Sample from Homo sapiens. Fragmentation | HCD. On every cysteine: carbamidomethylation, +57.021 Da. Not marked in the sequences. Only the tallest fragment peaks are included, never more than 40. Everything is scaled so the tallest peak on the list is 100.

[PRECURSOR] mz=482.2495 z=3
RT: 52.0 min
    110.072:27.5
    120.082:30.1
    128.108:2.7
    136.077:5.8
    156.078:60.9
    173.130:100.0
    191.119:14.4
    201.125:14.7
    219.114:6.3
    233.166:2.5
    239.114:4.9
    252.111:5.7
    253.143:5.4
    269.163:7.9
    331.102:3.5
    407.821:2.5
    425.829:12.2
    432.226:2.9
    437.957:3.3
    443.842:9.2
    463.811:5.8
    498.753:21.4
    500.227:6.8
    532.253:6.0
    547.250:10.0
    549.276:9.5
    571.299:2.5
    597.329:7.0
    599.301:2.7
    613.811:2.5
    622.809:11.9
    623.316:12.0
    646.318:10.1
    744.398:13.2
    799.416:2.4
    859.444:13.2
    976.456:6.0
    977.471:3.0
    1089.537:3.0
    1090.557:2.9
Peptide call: SLFTHNVVDYLH (prob. 99%)
PTMs: none
Molecular formula: C67H97N17O19
Explained intensity: 76%
Cleavages seen: 9 of 11
Protein match: XK-related protein 2 (XKRX, Q6PP77)
Stretches of unproven order: S1-L2, N6-V7
Fragment matches: 173.130 is a2 | 156.078 is y1 | 120.082 is immonium F | 110.072 is immonium H | 498.753 is y8++ | 201.125 is b2 | 859.444 is y7 | 623.316 is y10++ iso1 | 622.809 is y10++ | 646.318 is y5 | 547.250 is y4 | 549.276 is y9++ | 269.163 is y2 | 500.227 is FTHN internal | 136.077 is immonium Y | 252.111 is HN internal | 239.114 is TH internal | 432.226 is y3 | 613.811 is y10-H2O++ | 799.416 is b7